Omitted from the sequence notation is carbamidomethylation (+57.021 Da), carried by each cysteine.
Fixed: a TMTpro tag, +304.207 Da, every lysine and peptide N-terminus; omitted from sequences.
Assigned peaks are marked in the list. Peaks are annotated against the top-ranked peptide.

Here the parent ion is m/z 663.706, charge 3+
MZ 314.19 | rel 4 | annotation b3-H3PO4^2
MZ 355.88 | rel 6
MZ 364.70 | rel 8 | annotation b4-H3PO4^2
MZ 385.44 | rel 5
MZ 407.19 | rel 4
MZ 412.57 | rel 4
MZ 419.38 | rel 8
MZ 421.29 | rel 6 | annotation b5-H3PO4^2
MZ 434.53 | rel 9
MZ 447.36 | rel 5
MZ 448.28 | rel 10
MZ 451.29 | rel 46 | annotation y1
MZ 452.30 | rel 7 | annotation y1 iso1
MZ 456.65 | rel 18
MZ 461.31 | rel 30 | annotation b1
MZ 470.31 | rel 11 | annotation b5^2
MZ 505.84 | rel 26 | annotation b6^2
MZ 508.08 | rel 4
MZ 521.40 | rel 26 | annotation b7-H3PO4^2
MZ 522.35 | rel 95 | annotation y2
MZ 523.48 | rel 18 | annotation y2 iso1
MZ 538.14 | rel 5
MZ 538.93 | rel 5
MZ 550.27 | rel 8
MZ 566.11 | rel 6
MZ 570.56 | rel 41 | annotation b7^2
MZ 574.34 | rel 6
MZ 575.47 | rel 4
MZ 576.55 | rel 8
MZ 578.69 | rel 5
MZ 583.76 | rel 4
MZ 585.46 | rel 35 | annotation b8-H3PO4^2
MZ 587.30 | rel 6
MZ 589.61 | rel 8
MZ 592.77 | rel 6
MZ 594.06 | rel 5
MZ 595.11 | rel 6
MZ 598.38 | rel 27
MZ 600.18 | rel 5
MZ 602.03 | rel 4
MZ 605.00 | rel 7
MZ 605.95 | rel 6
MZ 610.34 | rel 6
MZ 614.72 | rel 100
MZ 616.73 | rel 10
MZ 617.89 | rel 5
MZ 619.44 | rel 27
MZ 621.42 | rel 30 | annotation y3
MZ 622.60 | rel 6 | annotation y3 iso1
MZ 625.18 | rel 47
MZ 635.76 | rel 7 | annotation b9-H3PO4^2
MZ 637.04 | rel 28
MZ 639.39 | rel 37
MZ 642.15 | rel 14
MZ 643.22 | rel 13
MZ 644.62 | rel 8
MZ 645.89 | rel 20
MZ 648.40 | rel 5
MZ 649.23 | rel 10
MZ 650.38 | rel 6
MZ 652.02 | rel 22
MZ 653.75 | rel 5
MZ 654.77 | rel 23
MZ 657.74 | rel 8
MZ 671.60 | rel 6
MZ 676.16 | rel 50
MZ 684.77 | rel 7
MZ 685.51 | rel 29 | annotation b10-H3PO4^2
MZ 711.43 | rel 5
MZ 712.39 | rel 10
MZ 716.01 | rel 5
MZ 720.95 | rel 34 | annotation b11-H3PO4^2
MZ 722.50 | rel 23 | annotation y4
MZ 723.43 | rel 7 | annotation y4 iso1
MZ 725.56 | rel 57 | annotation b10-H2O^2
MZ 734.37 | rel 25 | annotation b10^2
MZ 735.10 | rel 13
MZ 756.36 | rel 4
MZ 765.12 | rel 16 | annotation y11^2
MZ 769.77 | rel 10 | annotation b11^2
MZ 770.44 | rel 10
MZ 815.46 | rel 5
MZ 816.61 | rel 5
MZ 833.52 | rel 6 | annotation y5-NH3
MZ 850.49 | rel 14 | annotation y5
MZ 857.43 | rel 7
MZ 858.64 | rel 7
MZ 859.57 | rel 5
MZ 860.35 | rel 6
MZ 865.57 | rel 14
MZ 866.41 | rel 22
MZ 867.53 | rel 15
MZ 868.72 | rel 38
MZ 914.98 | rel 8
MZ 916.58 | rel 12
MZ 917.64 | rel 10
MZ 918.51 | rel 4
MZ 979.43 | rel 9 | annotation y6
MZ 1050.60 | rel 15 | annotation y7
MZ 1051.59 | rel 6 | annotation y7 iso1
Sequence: RPS[+79.9663]TIAEQTVAK [85%]; RPST[+79.9663]IAEQTVAK [15%]
The fragments leave the site open.
Mods: phosphorylation on S3; Molecular formula: C71[13C]14H148N19[15N]4O28P; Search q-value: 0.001; Protein's organism: Mus musculus; Order not fixed by the main ion series: P2-I5

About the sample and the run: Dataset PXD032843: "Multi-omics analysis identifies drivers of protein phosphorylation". In terms of species, the sample is from Mus musculus. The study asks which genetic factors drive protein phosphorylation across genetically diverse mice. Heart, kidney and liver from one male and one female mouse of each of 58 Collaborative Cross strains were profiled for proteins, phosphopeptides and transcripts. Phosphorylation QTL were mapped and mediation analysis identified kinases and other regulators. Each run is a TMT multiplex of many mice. Conditions of this sample: strain: Collaborative Cross strains (mixed in multiplex); material: kidney; treatment: fasted 6 hours; extract: Fe-NTA phosphopeptide enrichment; multiplexed samples: male and female mice of 58 Collaborative Cross strains plus pooled reference. Digestion: Lys-C. Fragmentation | CID. The fragment scans are low resolution (about ±0.5 m/z).